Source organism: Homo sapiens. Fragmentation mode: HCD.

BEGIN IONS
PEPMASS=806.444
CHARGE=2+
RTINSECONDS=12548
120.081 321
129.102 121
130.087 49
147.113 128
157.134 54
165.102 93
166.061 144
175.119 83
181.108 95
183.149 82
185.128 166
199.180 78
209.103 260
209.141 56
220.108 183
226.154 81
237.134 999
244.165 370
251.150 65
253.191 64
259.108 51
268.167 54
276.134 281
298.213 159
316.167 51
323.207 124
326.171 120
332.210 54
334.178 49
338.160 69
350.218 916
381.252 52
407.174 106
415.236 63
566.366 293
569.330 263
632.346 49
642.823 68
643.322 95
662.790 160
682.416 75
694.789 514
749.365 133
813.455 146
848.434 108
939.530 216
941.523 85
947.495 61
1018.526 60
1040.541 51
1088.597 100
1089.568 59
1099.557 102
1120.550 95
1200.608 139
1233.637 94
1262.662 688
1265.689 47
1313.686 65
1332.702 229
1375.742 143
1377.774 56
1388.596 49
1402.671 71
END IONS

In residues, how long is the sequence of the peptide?
15 residues long.

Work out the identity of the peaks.
Imm-F 120.081; y1-H2O 129.102; y1-NH3 130.087; y1 147.113; a2 209.141; b2 237.134; int PFA 316.167; b3-H2O 332.210; b3 350.218; int PFAV 415.236; y7 749.365; y8 848.434; y9 947.495; y12 1262.662; y13 1375.742

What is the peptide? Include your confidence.
VHLPFAVVGSTEEVK
Reliability: 0.99

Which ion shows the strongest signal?
m/z 237.134 corresponds to b2, i.e. the first 2 residues (VH), charge 1+.